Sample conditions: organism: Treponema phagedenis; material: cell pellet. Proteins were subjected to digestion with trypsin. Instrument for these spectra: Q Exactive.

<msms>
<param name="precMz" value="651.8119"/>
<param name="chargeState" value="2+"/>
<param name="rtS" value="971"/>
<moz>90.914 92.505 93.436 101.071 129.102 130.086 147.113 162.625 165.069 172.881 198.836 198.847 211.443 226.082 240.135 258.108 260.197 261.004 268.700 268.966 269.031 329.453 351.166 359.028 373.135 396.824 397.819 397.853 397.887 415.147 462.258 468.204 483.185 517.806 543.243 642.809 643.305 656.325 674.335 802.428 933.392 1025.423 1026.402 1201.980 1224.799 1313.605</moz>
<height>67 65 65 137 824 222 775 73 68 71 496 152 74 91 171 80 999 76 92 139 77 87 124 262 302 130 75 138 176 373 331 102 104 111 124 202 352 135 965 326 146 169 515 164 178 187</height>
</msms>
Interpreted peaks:
101.071,a1
129.102,y1-H2O
130.086,y1-NH3
147.113,y1
226.082,b2-H2O
258.108,internal-EQ
260.197,y2
373.135,b3
415.147,internal-PDSD
462.258,y4
483.185,b4-H2O
642.809,precursor-H2O++
643.305,precursor-NH3++
656.325,y6-H2O
674.335,y6
802.428,y7
1025.423,b9-H2O
1026.402,b9-NH3
Matches: {"QDEQKPDSDIK": "very high, 99%"}
Modifications: none; Molecular formula: C53H87N15O23; Error: -0.5 ppm; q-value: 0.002; Order taken from the database: Q1-E3, P6-D7, S8-D9